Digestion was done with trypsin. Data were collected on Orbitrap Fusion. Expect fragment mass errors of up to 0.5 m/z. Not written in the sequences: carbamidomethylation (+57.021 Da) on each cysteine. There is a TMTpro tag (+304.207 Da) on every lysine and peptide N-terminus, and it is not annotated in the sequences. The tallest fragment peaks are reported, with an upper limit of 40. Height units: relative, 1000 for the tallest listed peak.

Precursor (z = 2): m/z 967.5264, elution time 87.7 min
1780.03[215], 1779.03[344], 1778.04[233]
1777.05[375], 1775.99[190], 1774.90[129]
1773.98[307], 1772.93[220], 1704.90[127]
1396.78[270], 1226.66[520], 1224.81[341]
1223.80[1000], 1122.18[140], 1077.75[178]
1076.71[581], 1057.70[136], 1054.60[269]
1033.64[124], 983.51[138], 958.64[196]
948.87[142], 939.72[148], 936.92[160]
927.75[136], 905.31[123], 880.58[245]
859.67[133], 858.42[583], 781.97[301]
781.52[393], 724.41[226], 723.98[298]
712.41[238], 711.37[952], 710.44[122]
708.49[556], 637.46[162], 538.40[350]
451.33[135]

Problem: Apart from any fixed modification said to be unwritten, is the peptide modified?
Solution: None to report.

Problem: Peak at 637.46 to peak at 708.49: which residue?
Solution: The separation is 71.03, consistent with alanine (A) at residue mass 71.04.

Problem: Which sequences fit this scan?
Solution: GSFDFPVGDAVSK 99%

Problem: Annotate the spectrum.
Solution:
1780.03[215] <unknown>, 1779.03[344] <unknown>, 1778.04[233] <unknown>
1777.05[375] <unknown>, 1775.99[190] <unknown>, 1774.90[129] <unknown>
1773.98[307] <unknown>, 1772.93[220] <unknown>, 1704.90[127] <unknown>
1396.78[270] <b11>, 1226.66[520] <b9>, 1224.81[341] <y9 M+1>
1223.80[1000] <y9>, 1122.18[140] <unknown>, 1077.75[178] <y8 M+1>
1076.71[581] <y8>, 1057.70[136] <unknown>, 1054.60[269] <b7>
1033.64[124] <unknown>, 983.51[138] <unknown>, 958.64[196] <parent-H2O²⁺>
948.87[142] <unknown>, 939.72[148] <unknown>, 936.92[160] <unknown>
927.75[136] <unknown>, 905.31[123] <unknown>, 880.58[245] <y6>
859.67[133] <unknown>, 858.42[583] <b5>, 781.97[301] <unknown>
781.52[393] <unknown>, 724.41[226] <unknown>, 723.98[298] <unknown>
712.41[238] <b4 M+1>, 711.37[952] <b4>, 710.44[122] <unknown>
708.49[556] <y4>, 637.46[162] <y3>, 538.40[350] <y2>
451.33[135] <y1>

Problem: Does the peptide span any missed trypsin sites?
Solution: No missed sites.

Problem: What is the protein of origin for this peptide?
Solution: Complement C4-B preproprotein (C4B, H9YW54), residues 917 to 929 (shared; other genes: 4).

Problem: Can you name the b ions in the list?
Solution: b4, b5, b7, b9 and b11.

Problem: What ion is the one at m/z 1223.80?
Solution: m/z 1223.80 is assigned as y9, that is, the last 9 residues (FPVGDAVSK), charge 1+.